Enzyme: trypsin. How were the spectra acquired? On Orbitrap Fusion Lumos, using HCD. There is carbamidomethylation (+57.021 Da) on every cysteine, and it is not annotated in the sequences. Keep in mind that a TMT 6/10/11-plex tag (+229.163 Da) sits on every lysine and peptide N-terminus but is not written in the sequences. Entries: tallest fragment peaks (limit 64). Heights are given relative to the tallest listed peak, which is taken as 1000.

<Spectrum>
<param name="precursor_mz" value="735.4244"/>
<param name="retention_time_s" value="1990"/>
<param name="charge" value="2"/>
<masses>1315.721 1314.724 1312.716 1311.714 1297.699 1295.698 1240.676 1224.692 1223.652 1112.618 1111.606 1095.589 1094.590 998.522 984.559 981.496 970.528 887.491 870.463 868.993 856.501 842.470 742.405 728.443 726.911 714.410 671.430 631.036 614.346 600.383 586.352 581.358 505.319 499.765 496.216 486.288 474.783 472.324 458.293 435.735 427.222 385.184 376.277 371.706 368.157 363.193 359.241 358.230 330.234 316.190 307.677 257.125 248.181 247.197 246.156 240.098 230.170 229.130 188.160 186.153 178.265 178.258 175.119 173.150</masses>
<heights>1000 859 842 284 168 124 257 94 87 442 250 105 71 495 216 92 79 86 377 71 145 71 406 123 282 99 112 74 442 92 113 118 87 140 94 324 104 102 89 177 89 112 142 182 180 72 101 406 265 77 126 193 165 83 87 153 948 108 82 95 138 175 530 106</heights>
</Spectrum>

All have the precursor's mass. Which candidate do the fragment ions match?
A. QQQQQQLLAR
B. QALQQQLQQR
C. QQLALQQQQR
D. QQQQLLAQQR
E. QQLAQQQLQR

A (QQQQQQLLAR). b and y ions with a match: 17 for A, 3 for B, 5 for C, 9 for D and 5 for E.

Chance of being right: 0.99
Marked peaks:
| m/z | ion |
|---|---|
| 175.12 | y1 |
| 229.13 | y2-NH3 |
| 230.17 | intact tag |
| 246.16 | y2 |
| 257.13 | int(QQ) |
| 330.23 | a1 |
| 358.23 | b1 |
| 359.24 | y3 |
| 385.18 | int(QQQ) |
| 458.29 | a2 |
| 472.32 | y4 |
| 486.29 | b2 |
| 586.35 | a3 |
| 600.38 | y5 |
| 614.35 | b3 |
| 714.41 | a4 |
| 726.91 | parent-NH3++ |
| 728.44 | y6 |
| 742.41 | b4 |
| 842.47 | a5 |
| 856.50 | y7 |
| 870.46 | b5 |
| 970.53 | a6 |
| 981.50 | b6-NH3 |
| 984.56 | y8 |
| 998.52 | b6 |
| 1094.59 | b7-NH3 |
| 1095.59 | y9-NH3 |
| 1111.61 | b7 |
| 1112.62 | y9 |
| 1224.69 | b8 |